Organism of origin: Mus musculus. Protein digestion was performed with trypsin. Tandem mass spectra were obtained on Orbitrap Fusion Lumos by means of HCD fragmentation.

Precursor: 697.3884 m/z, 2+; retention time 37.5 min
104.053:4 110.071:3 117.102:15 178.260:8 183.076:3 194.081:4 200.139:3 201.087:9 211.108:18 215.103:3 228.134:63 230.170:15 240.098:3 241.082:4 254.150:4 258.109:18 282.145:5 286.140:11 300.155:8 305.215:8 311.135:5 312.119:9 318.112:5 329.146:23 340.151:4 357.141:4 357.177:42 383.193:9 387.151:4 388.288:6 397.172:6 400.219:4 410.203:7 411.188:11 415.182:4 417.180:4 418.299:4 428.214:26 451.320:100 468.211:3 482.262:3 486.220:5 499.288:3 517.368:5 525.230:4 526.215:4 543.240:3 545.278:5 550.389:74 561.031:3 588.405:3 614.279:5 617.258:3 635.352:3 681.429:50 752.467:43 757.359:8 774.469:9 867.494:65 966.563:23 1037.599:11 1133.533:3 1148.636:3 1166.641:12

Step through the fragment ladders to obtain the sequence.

With a charge of 2+, the precursor at m/z 697.3884 amounts to 1392.762 Da as a neutral molecule.

y ions: C-terminus first, starting mass water plus a proton (19.018):
y1 451.320: +432.302 = K(+304.21)
y2 550.389: +99.069 = V
y3 681.429: +131.040 = M
y4 752.467: +71.038 = A
y5 867.494: +115.027 = D
y6 966.563: +99.069 = V
y7 1037.599: +71.036 = A
y8 1166.641: +129.042 = E
Intact peptide (MH+) less the final y ion: 227.13 = a gap consistent with A + R, or L/I + N, or Q + V

b series | from N-terminus | start H+ (1.007):
b2 228.134: +227.127 = a gap consistent with A + R, or L/I + N, or Q + V
b3 357.177: +129.043 = E
b4 428.214: +71.037 = A

Together the steps give [227.127 Da]EAVDAMVK(tmtpro), with each open stretch written as its mass.

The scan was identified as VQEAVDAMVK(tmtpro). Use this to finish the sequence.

VQ accounts for the 227.127 gap (calc. 227.127).
Peptide mass: 1392.761 Da (calculated).

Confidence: 99%
Interpreted peaks:
* 451.320 = y1
* 550.389 = y2
* 681.429 = y3
* 752.467 = y4
* 867.494 = y5
* 966.563 = y6
* 1037.599 = y7
* 1166.641 = y8
* 228.134 = b2
* 357.177 = b3
* 428.214 = b4
* 1148.636 = y8-H2O
* 211.108 = b2-NH3
* 340.151 = b3-NH3
* 410.203 = b4-H2O
* 411.188 = b4-NH3
* 200.139 = a2
* 400.219 = a4
* 183.076 = internal-EA-H2O
* 201.087 = internal-EA
* 215.103 = internal-VD
* 240.098 = internal-QE-H2O
* 258.109 = internal-QE
* 282.145 = internal-EAV-H2O
* 286.140 = internal-AVD
* 300.155 = internal-EAV
* 311.135 = internal-QEA-H2O
* 318.112 = internal-DAM
* 329.146 = internal-QEA
* 415.182 = internal-EAVD
* 417.180 = internal-VDAM
* 104.053 = imm M
* 305.215 = whole tag